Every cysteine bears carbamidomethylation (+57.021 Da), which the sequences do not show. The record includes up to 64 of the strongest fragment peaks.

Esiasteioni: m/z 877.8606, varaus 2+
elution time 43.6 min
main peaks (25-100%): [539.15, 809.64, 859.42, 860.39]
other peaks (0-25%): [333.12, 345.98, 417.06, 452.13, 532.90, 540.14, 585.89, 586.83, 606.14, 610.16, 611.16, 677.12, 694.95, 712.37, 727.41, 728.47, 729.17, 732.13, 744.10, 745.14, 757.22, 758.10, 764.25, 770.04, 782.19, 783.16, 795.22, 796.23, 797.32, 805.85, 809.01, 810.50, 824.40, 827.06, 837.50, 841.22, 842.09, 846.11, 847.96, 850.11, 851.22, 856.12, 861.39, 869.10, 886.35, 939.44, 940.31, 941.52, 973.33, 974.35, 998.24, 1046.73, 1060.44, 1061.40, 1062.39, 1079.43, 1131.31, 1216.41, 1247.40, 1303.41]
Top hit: SEYEDASSEFASGYGR
Chance of being right: 0.99
Could also be: none
Modifications: none
Theoretical neutral mass: 1753.7067 Da
Precursor error: -0.1 ppm
Explained intensity: 29%
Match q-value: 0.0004
Neutral mass: 1753.707 Da
Order not fixed by the main ion series: S1-E2, Y3-D5, G13-R16
Fragment matches: y4 (452.13), y5 (539.15), y5 13C (540.14), b5-H2O (606.14), y6 (610.16), y6 13C (611.16), b6-H2O (677.12), y7 (757.22), y7 13C (758.10), b7-H2O (764.25), y14++ (770.04), b7 (782.19), a8 (841.22), b8-H2O (851.22), y8 (886.35), y9 (973.33), b9 (998.24), y10 (1060.44), y10 13C (1061.40), y11 (1131.31), b11 (1216.41), b12 (1303.41)

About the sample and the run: The proteins underwent trypsin digestion. The method of fragmentation was CID. Fragment m/z values are accurate only to about 0.5.